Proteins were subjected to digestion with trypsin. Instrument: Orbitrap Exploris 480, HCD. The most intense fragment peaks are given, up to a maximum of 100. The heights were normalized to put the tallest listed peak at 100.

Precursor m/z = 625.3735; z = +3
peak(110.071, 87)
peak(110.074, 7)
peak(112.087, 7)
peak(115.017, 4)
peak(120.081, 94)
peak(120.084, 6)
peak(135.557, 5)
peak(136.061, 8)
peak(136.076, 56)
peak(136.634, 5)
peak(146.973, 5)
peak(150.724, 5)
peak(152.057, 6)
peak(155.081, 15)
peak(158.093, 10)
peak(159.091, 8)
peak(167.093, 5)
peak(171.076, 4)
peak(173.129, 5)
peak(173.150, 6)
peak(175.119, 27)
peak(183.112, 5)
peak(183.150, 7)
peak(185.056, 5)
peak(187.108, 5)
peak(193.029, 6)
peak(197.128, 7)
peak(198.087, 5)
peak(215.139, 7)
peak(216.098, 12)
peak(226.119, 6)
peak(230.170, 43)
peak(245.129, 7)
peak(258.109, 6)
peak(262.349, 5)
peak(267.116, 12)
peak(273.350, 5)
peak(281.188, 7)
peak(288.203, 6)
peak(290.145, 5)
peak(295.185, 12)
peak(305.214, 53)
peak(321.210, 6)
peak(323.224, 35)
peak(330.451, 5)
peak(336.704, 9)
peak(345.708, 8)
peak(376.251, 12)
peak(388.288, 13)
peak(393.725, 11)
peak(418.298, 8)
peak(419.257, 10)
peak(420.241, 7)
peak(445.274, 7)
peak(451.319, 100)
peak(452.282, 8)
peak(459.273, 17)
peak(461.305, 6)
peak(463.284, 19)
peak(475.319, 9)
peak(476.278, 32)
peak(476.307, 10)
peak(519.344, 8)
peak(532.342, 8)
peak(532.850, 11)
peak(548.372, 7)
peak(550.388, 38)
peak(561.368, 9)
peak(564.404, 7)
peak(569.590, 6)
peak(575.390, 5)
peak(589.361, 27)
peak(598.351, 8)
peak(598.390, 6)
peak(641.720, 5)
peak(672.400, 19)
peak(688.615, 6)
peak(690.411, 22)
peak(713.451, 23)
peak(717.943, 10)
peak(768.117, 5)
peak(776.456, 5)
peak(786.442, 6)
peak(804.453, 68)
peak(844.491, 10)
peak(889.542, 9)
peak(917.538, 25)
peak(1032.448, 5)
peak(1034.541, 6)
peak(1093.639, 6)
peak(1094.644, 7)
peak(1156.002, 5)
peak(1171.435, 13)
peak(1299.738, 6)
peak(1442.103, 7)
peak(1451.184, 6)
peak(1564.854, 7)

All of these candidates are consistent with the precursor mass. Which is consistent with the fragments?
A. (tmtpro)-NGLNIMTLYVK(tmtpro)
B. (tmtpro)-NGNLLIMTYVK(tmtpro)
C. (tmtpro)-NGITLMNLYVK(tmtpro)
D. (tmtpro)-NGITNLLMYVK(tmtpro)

Which one? D, (tmtpro)-NGITNLLMYVK(tmtpro).

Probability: 99%
Marked peaks:
| m/z | ion |
|---|---|
| 451.319 | y1 |
| 550.388 | y2 |
| 713.451 | y3 |
| 844.491 | y4 |
| 419.257 | b1 |
| 476.278 | b2 |
| 589.361 | b3 |
| 690.411 | b4 |
| 804.453 | b5 |
| 917.538 | b6 |
| 672.400 | b4-H2O |
| 786.442 | b5-H2O |
| 561.368 | a3 |
| 776.456 | a5 |
| 889.542 | a6 |
| 136.076 | imm. Y |
| 305.214 | tag ion |